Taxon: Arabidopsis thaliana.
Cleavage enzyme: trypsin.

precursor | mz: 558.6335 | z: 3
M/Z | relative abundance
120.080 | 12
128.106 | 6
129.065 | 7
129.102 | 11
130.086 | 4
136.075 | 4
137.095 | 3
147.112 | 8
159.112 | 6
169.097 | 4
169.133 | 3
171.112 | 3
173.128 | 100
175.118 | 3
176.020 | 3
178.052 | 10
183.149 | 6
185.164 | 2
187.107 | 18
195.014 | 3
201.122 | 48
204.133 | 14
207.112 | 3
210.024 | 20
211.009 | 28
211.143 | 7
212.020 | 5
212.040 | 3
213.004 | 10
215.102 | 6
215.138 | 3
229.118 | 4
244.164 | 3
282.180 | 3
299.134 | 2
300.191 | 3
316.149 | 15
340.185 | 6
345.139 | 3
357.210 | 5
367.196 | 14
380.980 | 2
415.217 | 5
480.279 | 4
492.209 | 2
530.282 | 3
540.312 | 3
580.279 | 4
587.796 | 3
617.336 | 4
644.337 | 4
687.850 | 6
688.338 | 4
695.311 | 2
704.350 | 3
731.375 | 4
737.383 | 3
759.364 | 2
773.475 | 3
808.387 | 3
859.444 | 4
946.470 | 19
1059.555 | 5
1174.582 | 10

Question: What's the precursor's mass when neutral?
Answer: The m/z less the proton mass (1.00728), all multiplied by 3, is 1672.879 Da.

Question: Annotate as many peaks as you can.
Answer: 147.112 [y1 +K], 204.133 [y2 +G], 367.196 [y3 +Y], 480.279 [y4 +I], 617.336 [y5 +H], 731.375 [y6 +N], 859.444 [y7 +Q], 946.470 [y8 +S], 1059.555 [y9 +L], 530.282 [y9 2+], 1174.582 [y10 +D], 587.796 [y10 2+], 644.337 [y11 2+ +L], 687.850 [y12 2+ +S], 737.383 [y13 2+ +V], 201.122 [b2 +SI], 300.191 [b3 +V], 129.102 [y1-H2O], 130.086 [y1-NH3], 187.107 [y2-NH3], 282.180 [b3-H2O], 173.128 [a2], 229.118 [internal LD], 316.149 [internal SLD], 415.217 [internal VSLD], 136.075 [Y immonium]

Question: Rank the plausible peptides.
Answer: SIVSLDLSQNHIYGK
Est. probability: 99%